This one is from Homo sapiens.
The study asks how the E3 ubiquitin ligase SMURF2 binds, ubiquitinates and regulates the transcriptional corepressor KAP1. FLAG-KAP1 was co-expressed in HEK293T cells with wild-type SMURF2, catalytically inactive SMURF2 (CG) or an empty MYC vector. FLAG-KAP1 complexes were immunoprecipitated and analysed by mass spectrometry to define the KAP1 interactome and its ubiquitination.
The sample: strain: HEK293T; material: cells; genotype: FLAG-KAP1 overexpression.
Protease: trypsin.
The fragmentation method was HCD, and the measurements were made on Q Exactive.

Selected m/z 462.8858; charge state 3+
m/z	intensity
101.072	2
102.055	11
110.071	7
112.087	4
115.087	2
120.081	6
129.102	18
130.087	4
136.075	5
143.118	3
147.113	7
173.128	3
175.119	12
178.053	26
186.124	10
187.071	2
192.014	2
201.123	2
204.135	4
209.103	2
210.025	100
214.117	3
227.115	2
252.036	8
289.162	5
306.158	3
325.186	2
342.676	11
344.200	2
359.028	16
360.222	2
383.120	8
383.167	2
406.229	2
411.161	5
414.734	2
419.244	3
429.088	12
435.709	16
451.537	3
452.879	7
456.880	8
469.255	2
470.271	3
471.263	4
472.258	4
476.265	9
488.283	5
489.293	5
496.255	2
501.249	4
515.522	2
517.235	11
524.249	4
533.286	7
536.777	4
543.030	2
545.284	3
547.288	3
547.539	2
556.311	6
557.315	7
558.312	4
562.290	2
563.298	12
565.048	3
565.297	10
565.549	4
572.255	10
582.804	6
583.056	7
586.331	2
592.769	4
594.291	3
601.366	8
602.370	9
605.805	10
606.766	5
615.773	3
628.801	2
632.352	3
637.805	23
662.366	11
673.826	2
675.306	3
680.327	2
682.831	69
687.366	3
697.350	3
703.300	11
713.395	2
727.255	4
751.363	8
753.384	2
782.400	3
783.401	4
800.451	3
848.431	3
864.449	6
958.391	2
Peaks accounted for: 435.709 is y(8)++, 563.298 is y(5), 175.119 is y(1), 102.055 is Imm-E, 517.235 is b(5), 662.366 is y(6), 572.255 is y(11)++, 476.265 is y(4), 456.880 is p-H2O+++, 606.766 is b(12)++, 112.087 is Imm-R-NH3, 306.158 is y(2), 545.284 is y(5)-H2O, 419.244 is y(3), 227.115 is b(2)-NH3
Shortlist: {"SRSGEGEVSGLMR + a sodium ion in place of a proton (+21.982 Da) (site open)": 0.40}
Precursor neutral mass: 1385.636 Da